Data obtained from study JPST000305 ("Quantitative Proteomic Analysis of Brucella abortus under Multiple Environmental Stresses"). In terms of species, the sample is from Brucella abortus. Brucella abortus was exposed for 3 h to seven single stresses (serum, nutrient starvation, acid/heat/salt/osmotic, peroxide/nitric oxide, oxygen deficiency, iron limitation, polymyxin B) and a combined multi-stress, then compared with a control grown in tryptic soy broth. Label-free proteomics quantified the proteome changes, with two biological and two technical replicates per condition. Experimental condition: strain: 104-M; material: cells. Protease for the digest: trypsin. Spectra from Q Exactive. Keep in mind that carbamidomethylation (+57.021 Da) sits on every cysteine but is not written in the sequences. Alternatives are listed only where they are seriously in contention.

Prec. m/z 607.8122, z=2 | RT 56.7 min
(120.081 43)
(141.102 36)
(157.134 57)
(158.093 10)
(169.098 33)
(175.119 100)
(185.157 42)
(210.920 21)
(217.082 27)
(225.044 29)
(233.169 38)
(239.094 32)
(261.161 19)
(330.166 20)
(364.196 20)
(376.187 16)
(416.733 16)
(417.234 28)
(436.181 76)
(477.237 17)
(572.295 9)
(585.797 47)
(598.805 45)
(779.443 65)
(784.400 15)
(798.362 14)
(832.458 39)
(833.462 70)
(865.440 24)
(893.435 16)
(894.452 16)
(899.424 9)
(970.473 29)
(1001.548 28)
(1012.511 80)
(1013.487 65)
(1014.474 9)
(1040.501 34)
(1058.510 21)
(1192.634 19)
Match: ALNDTLGSVFR + a sodium ion in place of a proton (+21.982 Da) (site open)
Assignment confidence: 30%
Other possibilities: n/a
Measured neutral mass: 1213.610 Da
Fragment ions: 120.08 imm. F; 157.13 a2; 158.09 y1-NH3; 175.12 y1; 436.18 b4; 572.30 y10^2+; 598.81 precursor-H2O^2+; 779.44 y7; 865.44 a9; 893.44 b9; 899.42 y8-NH3; 1012.51 a10; 1040.50 b10